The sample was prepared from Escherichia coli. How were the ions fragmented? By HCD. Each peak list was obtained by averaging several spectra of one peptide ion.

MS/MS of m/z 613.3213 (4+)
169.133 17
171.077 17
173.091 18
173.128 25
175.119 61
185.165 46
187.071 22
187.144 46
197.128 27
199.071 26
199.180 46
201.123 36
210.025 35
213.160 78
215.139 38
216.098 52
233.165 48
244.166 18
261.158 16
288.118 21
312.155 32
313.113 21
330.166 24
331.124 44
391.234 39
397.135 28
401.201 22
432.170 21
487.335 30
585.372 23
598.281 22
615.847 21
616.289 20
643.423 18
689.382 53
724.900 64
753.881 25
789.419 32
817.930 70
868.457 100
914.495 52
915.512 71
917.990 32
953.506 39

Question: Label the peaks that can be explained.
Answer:
| m/z | ion |
|---|---|
| 487.335 | y4 |
| 643.423 | y6 +GV |
| 615.847 | y11++ |
| 689.382 | y12++ +F |
| 724.900 | y13++ +A |
| 789.419 | y14++ +E |
| 817.930 | y15++ +G |
| 868.457 | y16++ +T |
| 917.990 | y17++ +V |
| 953.506 | y18++ +A |
| 216.098 | b2 +TN |
| 331.124 | b3 +D |
| 432.170 | b4 +T |
| 616.289 | b6 +LA |
| 199.071 | b2-NH3 |
| 313.113 | b3-H2O |
| 598.281 | b6-H2O |
| 173.128 | int VT-CO |
| 187.071 | int GE |
| 187.144 | int TL-CO |
| 197.128 | int TL-H2O |
| 201.123 | int VT |
| 215.139 | int TL |
| 288.118 | int TGE |
| 312.155 | int DTL-H2O |
| 330.166 | int DTL |
| 401.201 | int DTLA |

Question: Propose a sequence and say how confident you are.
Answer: TNDTLAVTGEAFSRQESGVALRK [firm, 99%]

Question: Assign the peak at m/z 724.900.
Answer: The annotation at m/z 724.900 is y13++, which stands for the last 13 residues (AFSRQESGVALRK), charge 2+.

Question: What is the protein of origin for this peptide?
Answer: L-cystine-binding protein TcyJ (tcyJ, P0AEM9), residues 208 to 230.